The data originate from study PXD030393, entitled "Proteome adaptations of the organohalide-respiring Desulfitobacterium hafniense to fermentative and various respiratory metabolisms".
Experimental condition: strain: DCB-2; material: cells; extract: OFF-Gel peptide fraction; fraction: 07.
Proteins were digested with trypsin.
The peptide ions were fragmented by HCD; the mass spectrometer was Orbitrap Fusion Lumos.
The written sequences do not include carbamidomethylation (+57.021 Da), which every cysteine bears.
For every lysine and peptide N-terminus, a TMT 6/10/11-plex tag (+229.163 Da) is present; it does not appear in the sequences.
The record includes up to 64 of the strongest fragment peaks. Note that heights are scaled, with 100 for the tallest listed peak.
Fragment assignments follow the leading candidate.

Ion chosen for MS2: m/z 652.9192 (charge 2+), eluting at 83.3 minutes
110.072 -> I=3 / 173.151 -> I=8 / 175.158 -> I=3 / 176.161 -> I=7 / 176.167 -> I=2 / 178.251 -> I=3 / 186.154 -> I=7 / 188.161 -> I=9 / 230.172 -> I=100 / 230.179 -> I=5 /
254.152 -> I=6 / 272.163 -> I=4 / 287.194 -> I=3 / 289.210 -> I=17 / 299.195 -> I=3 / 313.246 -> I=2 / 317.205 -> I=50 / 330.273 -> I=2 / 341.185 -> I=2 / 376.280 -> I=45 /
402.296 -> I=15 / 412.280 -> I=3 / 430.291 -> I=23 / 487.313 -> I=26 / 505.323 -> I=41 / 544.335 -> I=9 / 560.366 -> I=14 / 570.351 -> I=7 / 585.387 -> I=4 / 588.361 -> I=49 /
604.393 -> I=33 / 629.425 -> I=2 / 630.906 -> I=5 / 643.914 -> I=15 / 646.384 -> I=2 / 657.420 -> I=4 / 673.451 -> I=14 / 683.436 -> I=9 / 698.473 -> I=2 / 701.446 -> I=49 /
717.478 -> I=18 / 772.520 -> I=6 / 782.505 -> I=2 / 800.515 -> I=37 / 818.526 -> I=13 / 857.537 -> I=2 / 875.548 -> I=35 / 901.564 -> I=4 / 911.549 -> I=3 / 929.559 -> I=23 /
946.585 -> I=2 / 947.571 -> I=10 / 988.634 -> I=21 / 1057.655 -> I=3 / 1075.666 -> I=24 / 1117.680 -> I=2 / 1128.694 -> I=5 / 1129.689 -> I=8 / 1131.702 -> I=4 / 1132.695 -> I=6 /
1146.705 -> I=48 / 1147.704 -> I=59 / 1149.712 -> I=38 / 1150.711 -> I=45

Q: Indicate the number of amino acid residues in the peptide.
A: The peptide has 8 residues.

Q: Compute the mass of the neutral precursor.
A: 1303.824 Da, the result of (m/z minus 1.00728) times 2.

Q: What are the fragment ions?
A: 376.280 [y1], 505.323 [y2], 604.393 [y3], 717.478 [y4], 818.526 [y5], 875.548 [y6], 988.634 [y7], 317.205 [b1], 430.291 [b2], 487.313 [b3], 588.361 [b4], 701.446 [b5], 800.515 [b6], 929.559 [b7], 857.537 [y6-H2O], 412.280 [b2-H2O], 570.351 [b4-H2O], 683.436 [b5-H2O], 782.505 [b6-H2O], 911.549 [b7-H2O], 289.210 [a1], 402.296 [a2], 560.366 [a4], 673.451 [a5], 772.520 [a6], 901.564 [a7], 643.914 [precursor-H2O²⁺], 254.152 [internal LGT-H2O], 272.163 [internal LGT], 230.172 [cleaved tag]

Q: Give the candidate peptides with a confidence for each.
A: SLGTLVEK - 0.99